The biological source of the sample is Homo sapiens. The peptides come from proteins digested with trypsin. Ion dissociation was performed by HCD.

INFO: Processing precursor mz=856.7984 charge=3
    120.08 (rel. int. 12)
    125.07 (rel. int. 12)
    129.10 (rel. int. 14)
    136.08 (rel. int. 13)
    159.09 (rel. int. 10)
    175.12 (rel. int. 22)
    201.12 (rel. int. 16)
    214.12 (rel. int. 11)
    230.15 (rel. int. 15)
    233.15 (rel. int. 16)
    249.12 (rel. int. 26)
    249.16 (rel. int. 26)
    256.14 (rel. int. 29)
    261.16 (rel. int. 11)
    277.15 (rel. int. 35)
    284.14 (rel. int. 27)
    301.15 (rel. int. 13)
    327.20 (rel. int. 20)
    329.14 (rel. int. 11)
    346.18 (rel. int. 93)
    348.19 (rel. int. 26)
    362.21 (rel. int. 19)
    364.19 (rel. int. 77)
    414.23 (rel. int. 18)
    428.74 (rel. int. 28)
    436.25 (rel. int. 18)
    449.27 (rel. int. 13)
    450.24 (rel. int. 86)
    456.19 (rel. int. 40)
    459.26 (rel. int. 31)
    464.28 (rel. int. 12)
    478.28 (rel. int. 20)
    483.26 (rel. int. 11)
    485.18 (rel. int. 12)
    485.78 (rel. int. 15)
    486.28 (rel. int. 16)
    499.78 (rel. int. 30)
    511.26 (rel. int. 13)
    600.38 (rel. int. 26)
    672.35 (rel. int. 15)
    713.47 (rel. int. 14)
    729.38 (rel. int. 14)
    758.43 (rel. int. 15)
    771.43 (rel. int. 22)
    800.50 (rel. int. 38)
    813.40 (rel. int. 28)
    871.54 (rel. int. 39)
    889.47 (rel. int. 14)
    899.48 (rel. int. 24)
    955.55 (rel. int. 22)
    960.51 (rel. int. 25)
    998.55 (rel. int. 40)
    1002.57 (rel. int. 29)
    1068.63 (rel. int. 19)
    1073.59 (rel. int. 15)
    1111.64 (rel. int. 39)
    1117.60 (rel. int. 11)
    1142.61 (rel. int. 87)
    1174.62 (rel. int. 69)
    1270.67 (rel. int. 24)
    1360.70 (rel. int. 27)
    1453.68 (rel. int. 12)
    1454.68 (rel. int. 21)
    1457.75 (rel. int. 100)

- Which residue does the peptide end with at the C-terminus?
  Arginine, R.

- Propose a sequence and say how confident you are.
  [Carbamyl]-IGLIHGHQVIPWGDMASLALLQR
Certainty: 99%
Competing matches: nothing close

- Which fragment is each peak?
  129.10 = a1, 159.09 = immonium W, 175.12 = y1, 201.12 = internal SL, 214.12 = b2, 256.14 = internal PW-CO, 284.14 = internal PW, 327.20 = b3, 450.24 = b8^2, 456.19 = internal PWGD, 478.28 = internal HQVI, 499.78 = b9^2, 600.38 = y5, 713.47 = y6, 729.38 = y13^2, 771.43 = b7, 800.50 = y7, 871.54 = y8, 899.48 = b8, 998.55 = b9, 1002.57 = y9, 1111.64 = b10, 1117.60 = y10, 1174.62 = y11, 1360.70 = y12, 1457.75 = y13

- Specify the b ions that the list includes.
  b2, b3, b7, b8, b9 and b10.